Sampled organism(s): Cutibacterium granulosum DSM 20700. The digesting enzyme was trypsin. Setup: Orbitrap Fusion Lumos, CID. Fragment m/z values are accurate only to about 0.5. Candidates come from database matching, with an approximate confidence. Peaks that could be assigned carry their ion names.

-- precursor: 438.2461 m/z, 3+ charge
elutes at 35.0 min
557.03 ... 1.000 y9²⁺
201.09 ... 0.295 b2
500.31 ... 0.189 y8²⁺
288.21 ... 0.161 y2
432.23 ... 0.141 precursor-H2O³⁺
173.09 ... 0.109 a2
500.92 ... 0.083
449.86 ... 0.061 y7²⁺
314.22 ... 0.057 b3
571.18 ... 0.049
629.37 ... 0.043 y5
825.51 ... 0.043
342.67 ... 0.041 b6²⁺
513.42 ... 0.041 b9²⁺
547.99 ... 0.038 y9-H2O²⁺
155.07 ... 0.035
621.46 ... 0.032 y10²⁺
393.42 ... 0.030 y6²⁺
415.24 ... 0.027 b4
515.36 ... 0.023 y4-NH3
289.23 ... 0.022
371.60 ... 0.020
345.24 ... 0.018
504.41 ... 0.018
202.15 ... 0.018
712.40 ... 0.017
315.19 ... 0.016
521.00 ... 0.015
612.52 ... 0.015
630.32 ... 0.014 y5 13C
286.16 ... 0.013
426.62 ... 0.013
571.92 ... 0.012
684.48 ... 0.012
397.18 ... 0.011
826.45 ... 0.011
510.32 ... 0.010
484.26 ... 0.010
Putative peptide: AELTIRPEDIR
ID confidence: confident
PTMs: none | Formula: C56H97N17O19 | Calculated monoisotopic mass: 1311.7147 Da | Error: +1.4 ppm | Explained intensity: 83% | Cleavages seen: 7 of 10 | Species: Cutibacterium granulosum | Stretches of unproven order: P7-D9, I10-R11